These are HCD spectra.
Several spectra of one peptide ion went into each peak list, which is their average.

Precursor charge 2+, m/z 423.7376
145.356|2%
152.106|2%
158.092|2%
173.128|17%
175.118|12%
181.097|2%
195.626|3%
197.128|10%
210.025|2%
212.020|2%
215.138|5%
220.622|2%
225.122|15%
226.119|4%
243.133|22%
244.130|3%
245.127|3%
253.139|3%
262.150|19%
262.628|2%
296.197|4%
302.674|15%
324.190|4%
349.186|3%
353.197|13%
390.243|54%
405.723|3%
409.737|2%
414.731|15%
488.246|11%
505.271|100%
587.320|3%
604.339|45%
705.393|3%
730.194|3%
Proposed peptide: L(+27.99)TVDKSR
Confidence: 0.99
PTMs: formylation on L1
Monoisotopic mass: 845.4607 Da
Backbone bonds with an ion: 6 of 6
Order taken from the database: none
Annotated peaks:
ion	m/z
y1-NH3	158.092
y1	175.118
a2	215.138
b2-H2O	225.122
b2	243.133
int(DK)	244.130
y2-NH3	245.127
y4++	253.139
y2	262.150
y5++	302.674
b3-H2O	324.190
y6++	353.197
y3	390.243
prec-H2O++	414.731
y4-NH3	488.246
y4	505.271
y5	604.339
y6	705.393